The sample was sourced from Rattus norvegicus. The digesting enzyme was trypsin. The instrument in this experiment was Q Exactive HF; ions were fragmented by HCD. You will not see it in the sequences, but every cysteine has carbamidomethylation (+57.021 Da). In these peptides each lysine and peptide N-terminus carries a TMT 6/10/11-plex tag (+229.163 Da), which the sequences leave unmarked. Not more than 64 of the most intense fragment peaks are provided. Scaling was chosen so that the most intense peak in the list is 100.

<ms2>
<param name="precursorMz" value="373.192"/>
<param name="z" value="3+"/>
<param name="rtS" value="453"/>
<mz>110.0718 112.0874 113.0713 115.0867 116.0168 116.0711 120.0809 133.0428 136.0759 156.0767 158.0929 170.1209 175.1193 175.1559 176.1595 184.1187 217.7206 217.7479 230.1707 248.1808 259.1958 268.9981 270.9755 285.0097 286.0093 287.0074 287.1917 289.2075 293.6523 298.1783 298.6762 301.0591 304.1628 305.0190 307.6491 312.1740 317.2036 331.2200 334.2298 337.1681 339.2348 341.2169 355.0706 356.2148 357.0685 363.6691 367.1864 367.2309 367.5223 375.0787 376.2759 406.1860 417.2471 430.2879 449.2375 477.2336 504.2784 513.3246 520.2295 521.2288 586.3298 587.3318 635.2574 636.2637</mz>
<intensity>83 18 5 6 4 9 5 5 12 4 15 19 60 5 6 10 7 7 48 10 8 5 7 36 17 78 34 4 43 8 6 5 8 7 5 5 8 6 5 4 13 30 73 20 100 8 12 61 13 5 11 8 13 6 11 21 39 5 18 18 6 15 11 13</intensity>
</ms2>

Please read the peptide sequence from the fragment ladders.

Precursor: m/z 373.192; charge: 3+; neutral mass: 1116.554 Da.

y ladder (C-terminus first), start = water + proton (19.018):
y1 175.1193: +156.1015 = R
y2 304.1628: +129.0435 = E
y3 417.2471: +113.0843 = L/I
y4 504.2784: +87.0313 = S
The whole peptide (MH+) lies 613.28 above the last y ion, matching a stretch that the mass alone does not identify

b ions: N-terminus first, starting mass one proton (1.007):
b1 317.2036: +316.1963 = S with the terminal +229.16
b2 477.2336: +160.0300 = C(+57.02)

Joining the ladders at b 477.2336 and y 504.2784: 137.06 = H

Calculated mass 1116.555 Da; matched peptide SCHSLER. The mass differences alone cannot distinguish L from I.

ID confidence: secure
Marked peaks: {"110.0718": "Imm-H", "112.0874": "Imm-R-NH3", "133.0428": "Imm-C(cam)", "158.0929": "y(1)-NH3", "175.1193": "y(1)", "230.1707": "cleaved tag", "289.2075": "a(1)", "304.1628": "y(2)", "307.6491": "b(3)(2+)", "317.2036": "b(1)", "367.1864": "parent-H2O(3+)", "367.5223": "parent-H2O(3+) iso1", "417.2471": "y(3)", "449.2375": "a(2)", "477.2336": "b(2)", "504.2784": "y(4)"}